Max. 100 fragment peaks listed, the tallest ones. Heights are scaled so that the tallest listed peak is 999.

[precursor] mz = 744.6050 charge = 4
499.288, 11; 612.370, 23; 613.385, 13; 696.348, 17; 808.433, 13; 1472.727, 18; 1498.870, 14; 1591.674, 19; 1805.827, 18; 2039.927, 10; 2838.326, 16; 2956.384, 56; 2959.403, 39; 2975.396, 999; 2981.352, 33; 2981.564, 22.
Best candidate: HQK(hib)SQLQSFTIHEDAVEGDHSGHSSK (unlikely)
Annotation:
y15	1591.674
y17	1805.827
y19	2039.927
y25	2838.326
b6	808.433
parent	2975.396

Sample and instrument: Origin (species): Mus musculus. The sample: material: kidney. The enzyme used for digestion was trypsin. For these measurements the instrument was timsTOF Pro. These are deconvoluted peaks, so an ion of higher charge, the precursor included, can appear at its 1+ m/z.